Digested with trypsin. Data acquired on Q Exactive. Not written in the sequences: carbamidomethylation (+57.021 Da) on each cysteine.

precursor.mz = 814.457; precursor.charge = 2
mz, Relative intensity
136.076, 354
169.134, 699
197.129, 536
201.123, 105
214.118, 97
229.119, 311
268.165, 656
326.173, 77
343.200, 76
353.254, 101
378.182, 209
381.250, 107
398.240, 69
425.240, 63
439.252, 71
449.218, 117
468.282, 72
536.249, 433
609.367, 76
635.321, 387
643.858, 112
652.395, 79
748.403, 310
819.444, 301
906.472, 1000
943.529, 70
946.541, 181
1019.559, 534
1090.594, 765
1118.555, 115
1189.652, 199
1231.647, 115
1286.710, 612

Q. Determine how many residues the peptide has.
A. Residues: 16.

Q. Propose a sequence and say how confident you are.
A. LDIPVALSALVSACAK 99%

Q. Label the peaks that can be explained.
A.
169.13  int(PV-CO)
197.13  int(PV)
201.12  a2
229.12  b2
268.17  int(PVA)
326.17  int(DIP)
343.20  int(ALSA)
378.18  y3
381.25  int(IPVA)
425.24  int(DIPV)
439.25  b4
449.22  y4
468.28  int(PVALS)
536.25  y5
609.37  b6
635.32  y6
643.86  y13^2+
748.40  y7
819.44  y8
906.47  y9
1019.56  y10
1090.59  y11
1189.65  y12
1286.71  y13

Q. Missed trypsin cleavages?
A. There are none.

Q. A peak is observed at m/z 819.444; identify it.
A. The signal at m/z 819.444 is annotated y8: the last 8 residues (ALVSACAK), charge 1+.

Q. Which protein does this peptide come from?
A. Bifunctional inhibitor/plant lipid transfer protein/seed storage helical domain-containing protein (LOC101263716, A0A3Q7GW26), residues 102 to 117.

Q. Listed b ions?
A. b2, b4 and b6.